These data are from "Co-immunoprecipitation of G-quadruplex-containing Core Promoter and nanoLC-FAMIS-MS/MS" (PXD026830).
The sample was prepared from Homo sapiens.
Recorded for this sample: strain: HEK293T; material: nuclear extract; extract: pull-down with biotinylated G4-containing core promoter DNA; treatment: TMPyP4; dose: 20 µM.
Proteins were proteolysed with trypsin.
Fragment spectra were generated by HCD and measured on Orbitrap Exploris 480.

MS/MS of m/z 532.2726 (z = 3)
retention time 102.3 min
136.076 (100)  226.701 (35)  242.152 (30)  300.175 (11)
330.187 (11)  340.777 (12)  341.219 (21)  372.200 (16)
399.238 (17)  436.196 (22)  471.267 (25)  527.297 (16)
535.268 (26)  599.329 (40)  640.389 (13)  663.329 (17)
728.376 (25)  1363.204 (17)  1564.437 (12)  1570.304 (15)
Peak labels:
436.20 → y3
535.27 → y4
663.33 → y5
242.15 → b2
341.22 → b3
527.30 → b4
640.39 → b5
372.20 → y3-CH4SO
471.27 → y4-CH4SO
599.33 → y5-CH4SO
728.38 → y6-CH4SO
300.18 → int(WL)
136.08 → imm. Y
Proposed sequence: IQVWLYEQVNM(ox)R, very strong, 99%
PTMs: oxidation on M11
Precursor mass error: -0.9 ppm
Intensity explained: 75%
Bonds covered: 7 of 11
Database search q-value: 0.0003
Source protein: Small nuclear ribonucleoprotein E (SNRPE, P62304)
Organism: Homo sapiens
Precursor neutral mass: 1593.796 Da
Order not shown by the fragments: I1-Q2, Y6-E7, N10-R12